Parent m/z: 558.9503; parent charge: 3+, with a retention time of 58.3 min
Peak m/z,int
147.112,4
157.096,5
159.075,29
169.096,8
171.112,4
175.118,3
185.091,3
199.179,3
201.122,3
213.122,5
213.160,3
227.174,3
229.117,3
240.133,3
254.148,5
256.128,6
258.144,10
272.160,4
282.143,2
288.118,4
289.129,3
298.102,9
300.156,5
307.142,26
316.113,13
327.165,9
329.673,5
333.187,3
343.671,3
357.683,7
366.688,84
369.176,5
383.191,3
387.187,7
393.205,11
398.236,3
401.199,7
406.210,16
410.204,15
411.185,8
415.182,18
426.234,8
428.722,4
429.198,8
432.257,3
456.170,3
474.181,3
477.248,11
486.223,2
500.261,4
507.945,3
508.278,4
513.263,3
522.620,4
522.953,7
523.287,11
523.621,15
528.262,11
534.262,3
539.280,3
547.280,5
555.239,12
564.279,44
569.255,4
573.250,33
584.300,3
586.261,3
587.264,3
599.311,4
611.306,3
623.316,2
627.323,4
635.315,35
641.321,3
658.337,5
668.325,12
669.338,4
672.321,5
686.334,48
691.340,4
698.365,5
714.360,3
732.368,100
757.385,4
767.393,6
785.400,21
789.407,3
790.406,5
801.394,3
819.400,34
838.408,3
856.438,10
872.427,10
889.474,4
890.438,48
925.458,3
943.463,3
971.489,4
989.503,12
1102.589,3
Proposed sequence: SAVEE(cam)IVASPASAVC(cam)K, 0.90
Modified residues: carbamidomethylation on E5 and carbamidomethylation on C15
Chemical formula: C70H119N19O26S
Matched intensity: 81%
Backbone bonds with an ion: 14 of 15
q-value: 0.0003
Precursor neutral mass: 1673.829 Da
Residues whose order the peaks leave open: S1-A2
Peak labels:
y1: 147.112
internal-SP-28: 157.096
b2: 159.075
internal-PA: 169.096
internal-AV: 171.112
internal-SP: 185.091
internal-VE-28: 201.122
internal-IV: 213.160
internal-VE: 229.117
b3-18: 240.133
internal-ASP: 256.128
b3: 258.144
internal-E(cam)I-28: 272.160
internal-E(cam)I-18: 282.143
internal-EE(cam)-28: 288.118
y2-18: 289.129
internal-EE(cam)-18: 298.102
internal-E(cam)I: 300.156
y2: 307.142
internal-EE(cam): 316.113
internal-ASPA: 327.165
y7-18^2: 357.683
y7^2: 366.688
b4-18: 369.176
b4: 387.187
y8-18^2: 401.199
y3: 406.210
y8^2: 410.204
internal-EE(cam)I-18: 411.185
internal-VEE(cam): 415.182
internal-PASAV: 426.234
internal-EE(cam)I: 429.198
y4: 477.248
internal-VEE(cam)I: 528.262
b5-18: 555.239
y5: 564.279
b5: 573.250
internal-PASAVC(cam): 586.261
y6: 635.315
a6: 658.337
b6-18: 668.325
b6: 686.334
y7-18: 714.360
y7: 732.368
b7-18: 767.393
b7: 785.400
y8-18: 801.394
y8: 819.400
b8: 856.438
y9-18: 872.427
y9: 890.438
b9-18: 925.458
b9: 943.463
y10-18: 971.489
y10: 989.503
y11: 1102.589

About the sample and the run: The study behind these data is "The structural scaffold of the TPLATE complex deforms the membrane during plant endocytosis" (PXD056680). The sample was sourced from Arabidopsis thaliana. The protease here was trypsin.